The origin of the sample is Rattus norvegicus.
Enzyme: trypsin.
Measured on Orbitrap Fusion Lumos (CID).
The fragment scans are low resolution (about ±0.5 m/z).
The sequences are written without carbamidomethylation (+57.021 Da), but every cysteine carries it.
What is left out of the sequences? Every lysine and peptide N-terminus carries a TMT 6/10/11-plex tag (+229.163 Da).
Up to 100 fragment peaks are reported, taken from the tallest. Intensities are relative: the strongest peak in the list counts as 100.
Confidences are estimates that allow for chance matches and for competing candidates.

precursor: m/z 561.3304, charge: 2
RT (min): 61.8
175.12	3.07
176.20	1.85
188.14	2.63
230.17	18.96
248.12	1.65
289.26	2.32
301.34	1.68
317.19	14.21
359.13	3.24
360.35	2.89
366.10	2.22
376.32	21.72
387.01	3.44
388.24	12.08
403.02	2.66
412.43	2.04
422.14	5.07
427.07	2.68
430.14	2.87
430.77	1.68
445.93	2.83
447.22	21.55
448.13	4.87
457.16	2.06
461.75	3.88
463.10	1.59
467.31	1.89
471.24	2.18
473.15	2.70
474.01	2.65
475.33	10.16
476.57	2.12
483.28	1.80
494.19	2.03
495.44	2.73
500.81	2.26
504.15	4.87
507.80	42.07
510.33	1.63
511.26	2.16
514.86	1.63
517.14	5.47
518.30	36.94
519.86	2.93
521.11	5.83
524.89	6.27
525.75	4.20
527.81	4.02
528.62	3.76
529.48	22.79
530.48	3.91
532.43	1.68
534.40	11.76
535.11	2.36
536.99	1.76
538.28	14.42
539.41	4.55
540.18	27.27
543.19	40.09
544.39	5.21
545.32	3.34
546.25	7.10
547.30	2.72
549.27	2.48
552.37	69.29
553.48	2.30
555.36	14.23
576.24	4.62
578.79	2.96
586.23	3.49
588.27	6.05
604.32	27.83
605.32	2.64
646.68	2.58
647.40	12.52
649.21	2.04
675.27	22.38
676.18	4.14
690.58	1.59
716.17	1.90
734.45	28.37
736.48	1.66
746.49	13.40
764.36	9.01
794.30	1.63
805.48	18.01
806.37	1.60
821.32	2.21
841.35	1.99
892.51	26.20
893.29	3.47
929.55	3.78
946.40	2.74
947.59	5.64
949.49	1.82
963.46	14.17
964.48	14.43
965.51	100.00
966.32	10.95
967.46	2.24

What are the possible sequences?
SASEAAK
Confidence: 99%

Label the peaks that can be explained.
a1	289.26
b1	317.19
y1	376.32
b2	388.24
a3 or y2	447.22
b3	475.33
y3	518.30
precursor-H2O^2+	552.37
b4-H2O	586.23
b4	604.32
b4 isotope	605.32
y4	647.40
b5	675.27
b5 isotope	676.18
y5	734.45
b6	746.49
y6	805.48
y6 isotope	806.37

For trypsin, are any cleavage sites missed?
There are none.